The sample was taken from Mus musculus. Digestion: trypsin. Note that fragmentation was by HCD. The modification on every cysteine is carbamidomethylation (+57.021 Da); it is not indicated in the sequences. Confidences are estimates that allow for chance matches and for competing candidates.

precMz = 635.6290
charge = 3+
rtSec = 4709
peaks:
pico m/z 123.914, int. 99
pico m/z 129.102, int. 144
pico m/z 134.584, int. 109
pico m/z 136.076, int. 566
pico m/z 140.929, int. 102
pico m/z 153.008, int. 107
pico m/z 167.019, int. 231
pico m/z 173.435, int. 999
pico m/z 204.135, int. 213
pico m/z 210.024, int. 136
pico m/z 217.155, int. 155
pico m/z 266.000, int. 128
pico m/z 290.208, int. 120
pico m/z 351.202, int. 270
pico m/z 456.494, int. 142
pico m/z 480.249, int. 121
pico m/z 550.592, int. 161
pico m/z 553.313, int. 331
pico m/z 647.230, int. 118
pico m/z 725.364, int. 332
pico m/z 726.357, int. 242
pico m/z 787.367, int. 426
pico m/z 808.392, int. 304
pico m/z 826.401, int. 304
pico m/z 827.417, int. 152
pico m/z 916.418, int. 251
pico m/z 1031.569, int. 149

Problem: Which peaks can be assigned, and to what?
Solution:
129.102 y1-H2O
136.076 imm Y
204.135 y2
351.202 y3
480.249 y4
553.313 b5
725.364 b7
787.367 y7
808.392 b8-H2O
826.401 b8
916.418 y8

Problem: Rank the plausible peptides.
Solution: ARLPN[Deamidated]GDTYEGSYEFGK
P(correct): 0.95
Not ruled out: none close

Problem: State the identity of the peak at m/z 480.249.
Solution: What appears at m/z 480.249 is y4, namely the last 4 residues (EFGK), charge 1+.

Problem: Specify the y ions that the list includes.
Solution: y2, y3, y4, y7 and y8.

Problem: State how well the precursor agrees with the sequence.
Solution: Theoretical m/z 635.6269; mass error +3.3 ppm.

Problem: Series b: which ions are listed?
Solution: b5, b7 and b8.